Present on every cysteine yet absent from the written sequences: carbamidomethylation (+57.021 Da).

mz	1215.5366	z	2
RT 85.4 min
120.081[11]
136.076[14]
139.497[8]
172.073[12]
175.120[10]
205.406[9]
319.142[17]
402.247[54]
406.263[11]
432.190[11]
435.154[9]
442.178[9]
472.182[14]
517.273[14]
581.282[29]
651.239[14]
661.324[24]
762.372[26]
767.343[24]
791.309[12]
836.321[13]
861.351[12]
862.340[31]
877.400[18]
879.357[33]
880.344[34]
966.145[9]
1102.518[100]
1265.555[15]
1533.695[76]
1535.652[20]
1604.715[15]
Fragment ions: 175.120: y1+ +R | 402.247: y4+ +GGL | 517.273: y5+ +D | 661.324: y7+ +GS | 762.372: y8+ +T | 877.400: y9+ +D | 1102.518: y11+ +PQ | 1265.555: y12+ +Y | 1533.695: y15+ +PGN | 767.343: y15++ | 1604.715: y16+ +A | 172.073: b2+ +GN | 319.142: b3+ +F | 651.239: b6-NH3+ | 879.357: b9-H2O+ | 880.344: b9-NH3+ | 1535.652: b15-H2O+ | 432.190: internal PGNY | 120.081: imm(F) | 136.076: imm(Y)
Top hit: GNFEGYGTAPGNYPQDTGSDGGLR
Posterior probability: 99%
Other possibilities: none in contention
Mods: none; Calculated monoisotopic mass: 2429.0520 Da; Backbone bonds with an ion: 12 of 23; Precursor neutral mass: 2429.059 Da; Order taken from the database: G1-N2, E4-T8, P10-N12, P14-Q15, G18-S19, G21-L23

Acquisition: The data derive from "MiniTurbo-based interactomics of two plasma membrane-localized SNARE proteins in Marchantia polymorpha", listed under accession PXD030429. Sample organism: Marchantia polymorpha. Digestion: trypsin. Instrument used: Q Exactive. Fragmentation used: HCD.